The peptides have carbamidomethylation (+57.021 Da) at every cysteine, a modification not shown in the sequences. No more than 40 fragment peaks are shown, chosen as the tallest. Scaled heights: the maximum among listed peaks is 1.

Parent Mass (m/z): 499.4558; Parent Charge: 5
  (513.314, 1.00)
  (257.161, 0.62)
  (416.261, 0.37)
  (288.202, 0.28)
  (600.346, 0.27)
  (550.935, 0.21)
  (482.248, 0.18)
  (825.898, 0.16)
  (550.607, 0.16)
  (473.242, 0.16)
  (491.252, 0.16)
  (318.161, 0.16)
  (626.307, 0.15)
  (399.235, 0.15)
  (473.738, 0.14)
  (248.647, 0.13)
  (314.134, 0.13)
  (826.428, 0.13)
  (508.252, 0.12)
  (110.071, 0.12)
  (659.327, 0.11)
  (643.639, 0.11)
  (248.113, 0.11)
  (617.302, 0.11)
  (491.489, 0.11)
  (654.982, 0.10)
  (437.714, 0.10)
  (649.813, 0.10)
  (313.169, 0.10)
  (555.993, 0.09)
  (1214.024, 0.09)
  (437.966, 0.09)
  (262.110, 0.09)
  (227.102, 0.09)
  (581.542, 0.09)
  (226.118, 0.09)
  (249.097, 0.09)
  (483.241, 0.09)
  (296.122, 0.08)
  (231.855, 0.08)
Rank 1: QHHHLLQSPVSHHEPESPQLR (90%)
Modifications: none | Chemical formula: C108H165N37O32 | Calculated monoisotopic mass: 2492.2421 Da | Backbone bonds with an ion: 5 of 20 | Protein: Brefeldin A-inhibited guanine nucleotide-exchange protein 1 (ARFGEF1, Q9Y6D6) | Protein's organism: Homo sapiens | Observed mass: 2492.243 Da
Matched peaks: 288.202 (y2); 416.261 (y3); 513.314 (y4); 257.161 (y4^2); 600.346 (y5); 491.252 (b8^2); 399.235 (y3-NH3); 248.647 (y4-NH3^2); 649.813 (y11-H2O^2); 248.113 (b2-H2O); 249.097 (b2-NH3); 262.110 (b4-NH3^2); 318.161 (b5-H2O^2); 482.248 (b8-H2O^2); 825.898 (b14-NH3^2); 226.118 (internal-PQ); 227.102 (internal-EP); 296.122 (internal-PES-H2O); 314.134 (internal-PES); 110.071 (imm H)

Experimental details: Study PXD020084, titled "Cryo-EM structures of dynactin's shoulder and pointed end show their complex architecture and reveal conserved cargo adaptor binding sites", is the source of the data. Sample origin: Homo sapiens. Sample details: run type: fraction series; material: purified dynactin complex from brain; treatment: BS3 crosslinking; dose: 1.5 mM BS3; time: 2 hours crosslinking at 4 °C; extract: peptide size exclusion crosslink enrichment; fraction: SEC fraction 10. Protein digestion was performed with trypsin. Instrument | Orbitrap Fusion Lumos.